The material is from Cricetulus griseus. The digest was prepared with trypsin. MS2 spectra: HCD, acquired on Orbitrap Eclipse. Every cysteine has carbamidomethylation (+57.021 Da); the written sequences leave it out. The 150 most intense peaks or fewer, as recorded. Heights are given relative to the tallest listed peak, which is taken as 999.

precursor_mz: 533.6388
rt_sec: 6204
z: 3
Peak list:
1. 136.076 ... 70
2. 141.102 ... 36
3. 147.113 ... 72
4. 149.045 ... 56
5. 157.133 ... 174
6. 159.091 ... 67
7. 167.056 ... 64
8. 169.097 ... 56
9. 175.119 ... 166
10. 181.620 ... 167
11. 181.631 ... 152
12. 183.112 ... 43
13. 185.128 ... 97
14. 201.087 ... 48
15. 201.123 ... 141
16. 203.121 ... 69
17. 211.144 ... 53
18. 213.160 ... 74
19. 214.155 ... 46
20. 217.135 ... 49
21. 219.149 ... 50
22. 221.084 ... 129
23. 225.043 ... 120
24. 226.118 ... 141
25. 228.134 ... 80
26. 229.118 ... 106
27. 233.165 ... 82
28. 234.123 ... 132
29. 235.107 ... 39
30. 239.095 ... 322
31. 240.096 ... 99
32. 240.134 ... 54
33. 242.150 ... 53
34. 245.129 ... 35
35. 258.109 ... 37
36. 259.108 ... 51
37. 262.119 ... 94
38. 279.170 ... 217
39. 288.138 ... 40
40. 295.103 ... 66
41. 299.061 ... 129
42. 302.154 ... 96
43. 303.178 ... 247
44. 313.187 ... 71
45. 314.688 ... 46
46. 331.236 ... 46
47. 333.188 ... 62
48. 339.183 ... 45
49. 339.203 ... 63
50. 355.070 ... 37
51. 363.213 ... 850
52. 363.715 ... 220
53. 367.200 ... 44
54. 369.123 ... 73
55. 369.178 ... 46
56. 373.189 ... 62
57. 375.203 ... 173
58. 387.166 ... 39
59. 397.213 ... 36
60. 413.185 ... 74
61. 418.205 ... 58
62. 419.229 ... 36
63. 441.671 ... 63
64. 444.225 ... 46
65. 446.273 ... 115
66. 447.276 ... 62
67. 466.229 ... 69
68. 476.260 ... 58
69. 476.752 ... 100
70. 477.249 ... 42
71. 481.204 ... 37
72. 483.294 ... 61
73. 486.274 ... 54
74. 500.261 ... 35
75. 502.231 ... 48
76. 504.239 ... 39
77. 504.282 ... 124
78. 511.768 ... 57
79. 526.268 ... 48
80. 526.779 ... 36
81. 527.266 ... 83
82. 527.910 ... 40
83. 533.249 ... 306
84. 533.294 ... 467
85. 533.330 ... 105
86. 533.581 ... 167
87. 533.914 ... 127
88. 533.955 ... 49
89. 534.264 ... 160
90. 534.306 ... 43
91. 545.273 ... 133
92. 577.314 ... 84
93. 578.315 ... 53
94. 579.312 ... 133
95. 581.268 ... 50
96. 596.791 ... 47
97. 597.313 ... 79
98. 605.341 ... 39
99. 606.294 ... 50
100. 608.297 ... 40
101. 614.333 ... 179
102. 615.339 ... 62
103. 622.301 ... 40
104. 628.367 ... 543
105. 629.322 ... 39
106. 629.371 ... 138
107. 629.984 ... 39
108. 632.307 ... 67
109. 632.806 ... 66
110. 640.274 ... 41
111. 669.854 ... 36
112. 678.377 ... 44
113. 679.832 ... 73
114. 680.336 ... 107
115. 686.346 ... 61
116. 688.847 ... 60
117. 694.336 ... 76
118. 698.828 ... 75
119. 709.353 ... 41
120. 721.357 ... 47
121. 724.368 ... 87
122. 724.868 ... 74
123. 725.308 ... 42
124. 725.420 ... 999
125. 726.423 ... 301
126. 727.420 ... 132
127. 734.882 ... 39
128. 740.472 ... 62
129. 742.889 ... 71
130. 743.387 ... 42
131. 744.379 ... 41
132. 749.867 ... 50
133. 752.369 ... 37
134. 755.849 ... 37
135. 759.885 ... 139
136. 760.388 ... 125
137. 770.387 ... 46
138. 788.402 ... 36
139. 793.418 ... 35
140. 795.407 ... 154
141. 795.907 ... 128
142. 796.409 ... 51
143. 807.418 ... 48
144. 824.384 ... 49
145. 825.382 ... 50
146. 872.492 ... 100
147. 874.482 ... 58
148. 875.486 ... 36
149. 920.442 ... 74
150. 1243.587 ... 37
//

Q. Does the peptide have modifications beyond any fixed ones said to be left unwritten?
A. The answer is no.

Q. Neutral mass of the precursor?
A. With 1.00728 as the proton mass, (m/z − 1.00728) × 3 = 1597.895 Da.

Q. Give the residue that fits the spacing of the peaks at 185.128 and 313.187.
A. The interval measures 128.059 and matches glutamine (Q), residue mass 128.059.

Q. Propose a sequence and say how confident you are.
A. ALQLGMLFPPAEALK
Confidence: 99%

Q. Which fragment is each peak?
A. {"147.113": "y1", "157.133": "a2", "185.128": "b2", "302.154": "LGM internal", "313.187": "b3", "314.688": "y6²⁺", "331.236": "y3", "363.213": "y7²⁺", "363.715": "y7²⁺ M+1", "369.178": "PAEA internal", "466.229": "PPAEA internal", "483.294": "b5", "579.312": "PPAEAL internal", "597.313": "b6-NH3", "614.333": "b6", "615.339": "b6 M+1", "628.367": "y6", "629.371": "y6 M+1", "725.420": "y7", "726.423": "y7 M+1", "727.420": "y7 M+2", "872.492": "y8", "874.482": "b8", "875.486": "b8 M+1"}
Probable co-eluting peptide: MVGVPAAFDMMLTGR (3+, m/z 532.60): y1 175.119, b3 288.138, y3 333.188, y4 446.273, y5 577.314